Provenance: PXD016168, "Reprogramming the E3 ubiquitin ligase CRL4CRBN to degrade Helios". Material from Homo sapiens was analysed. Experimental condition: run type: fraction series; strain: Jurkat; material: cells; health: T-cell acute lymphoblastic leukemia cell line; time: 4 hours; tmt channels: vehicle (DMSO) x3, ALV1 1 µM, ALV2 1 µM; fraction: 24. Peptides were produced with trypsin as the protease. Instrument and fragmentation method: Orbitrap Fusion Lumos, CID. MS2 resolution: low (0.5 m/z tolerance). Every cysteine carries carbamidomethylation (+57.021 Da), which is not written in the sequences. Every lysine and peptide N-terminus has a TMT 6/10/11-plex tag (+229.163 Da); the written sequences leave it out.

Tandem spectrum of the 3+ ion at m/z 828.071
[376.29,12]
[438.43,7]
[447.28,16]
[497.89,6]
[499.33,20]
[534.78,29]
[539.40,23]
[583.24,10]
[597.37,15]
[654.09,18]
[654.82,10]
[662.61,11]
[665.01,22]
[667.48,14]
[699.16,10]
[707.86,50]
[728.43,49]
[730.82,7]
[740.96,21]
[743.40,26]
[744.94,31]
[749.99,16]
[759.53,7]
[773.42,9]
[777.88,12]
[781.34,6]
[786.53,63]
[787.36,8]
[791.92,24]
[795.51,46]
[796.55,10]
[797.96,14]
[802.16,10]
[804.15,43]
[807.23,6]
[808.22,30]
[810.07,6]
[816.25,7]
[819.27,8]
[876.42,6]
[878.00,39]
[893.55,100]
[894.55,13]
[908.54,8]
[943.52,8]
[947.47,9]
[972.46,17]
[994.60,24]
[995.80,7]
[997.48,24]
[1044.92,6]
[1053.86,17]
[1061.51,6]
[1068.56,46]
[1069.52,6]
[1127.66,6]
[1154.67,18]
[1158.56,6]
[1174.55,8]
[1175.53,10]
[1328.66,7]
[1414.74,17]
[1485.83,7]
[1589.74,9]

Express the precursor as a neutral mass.
That works out to 2481.191 Da: (m/z − 1.00728) × 3.

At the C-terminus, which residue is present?
Lysine, K.

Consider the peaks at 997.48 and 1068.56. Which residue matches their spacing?
The distance between the peaks is 71.08, which fits the residue mass of alanine (A), 71.04.

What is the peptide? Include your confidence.
MVHMPGDAPYCTPEQYK
Match probability: 99%

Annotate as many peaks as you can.
y1 = 376.29, y2 = 539.40, y3 = 667.48, y5 = 893.55, y5++ = 447.28, y6 = 994.60, y6++ = 497.89, y7 = 1154.67, y9 = 1414.74, y9++ = 707.86, y10 = 1485.83, y10++ = 743.40, y13++ = 878.00, y14++ = 943.52, y16++ = 1061.51, b3 = 597.37, b4 = 728.43, b7 = 997.48, b7++ = 499.33, b8 = 1068.56, b8++ = 534.78, b9++ = 583.24, b10 = 1328.66, b10++ = 665.01, b11++ = 744.94, b12 = 1589.74, b12++ = 795.51, b14++ = 908.54, b15++ = 972.46, b16++ = 1053.86, y5-NH3 = 876.42, y11-H2O++ = 791.92, b12-H2O++ = 786.53, b16-H2O++ = 1044.92, y5 M+1 = 894.55, b8 M+1 = 1069.52

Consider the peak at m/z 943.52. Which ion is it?
Ion: y14++. m/z: 943.52. Corresponds to the last 14 residues (MPGDAPYCTPEQYK), charge 2+.